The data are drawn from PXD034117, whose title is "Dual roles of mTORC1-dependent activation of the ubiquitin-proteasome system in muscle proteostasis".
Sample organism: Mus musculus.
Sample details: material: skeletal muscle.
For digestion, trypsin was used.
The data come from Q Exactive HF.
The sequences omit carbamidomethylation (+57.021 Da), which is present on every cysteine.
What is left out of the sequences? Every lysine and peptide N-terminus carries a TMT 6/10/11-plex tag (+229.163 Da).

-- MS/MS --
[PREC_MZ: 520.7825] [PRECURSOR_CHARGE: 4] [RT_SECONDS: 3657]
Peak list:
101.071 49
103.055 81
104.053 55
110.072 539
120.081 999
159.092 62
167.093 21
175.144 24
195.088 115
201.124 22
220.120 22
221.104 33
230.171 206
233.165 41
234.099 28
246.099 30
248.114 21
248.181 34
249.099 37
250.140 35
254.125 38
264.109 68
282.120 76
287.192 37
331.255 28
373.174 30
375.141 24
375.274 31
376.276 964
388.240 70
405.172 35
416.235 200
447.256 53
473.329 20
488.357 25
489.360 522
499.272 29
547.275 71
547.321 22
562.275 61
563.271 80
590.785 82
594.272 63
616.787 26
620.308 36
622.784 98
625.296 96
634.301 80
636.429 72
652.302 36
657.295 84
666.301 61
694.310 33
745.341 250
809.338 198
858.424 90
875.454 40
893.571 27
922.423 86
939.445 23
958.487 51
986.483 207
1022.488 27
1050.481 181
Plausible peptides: {"GEMM[Oxidation]DLQHGSLFLK": 0.50, "GEM[Oxidation]MDLQHGSLFLK": 0.45}
Same sequence; the site is what is uncertain.
Protein: L-lactate dehydrogenase A chain (Ldha, P06151) | Residues: 60-73 | Neutral mass: 2079.101 Da
What each peak is under the best match:
101.07,imm Q
104.05,imm M
110.07,imm H
120.08,imm F
167.09,int(HG-CO)
195.09,int(HG)
201.12,int(SL)
230.17,intact tag
264.11,int(HGS-H2O)
282.12,int(HGS)
287.19,b1
376.28,y1
388.24,a2
416.24,b2
489.36,y2
547.28,b3
594.27,b8²⁺
622.78,b9²⁺
636.43,y3
657.30,b10-H2O²⁺
666.30,b10²⁺
694.31,b4
745.34,b5-CH4SO
809.34,b5
858.42,b6-CH4SO
893.57,y6
922.42,b6
986.48,b7-CH4SO
1022.49,a7
1050.48,b7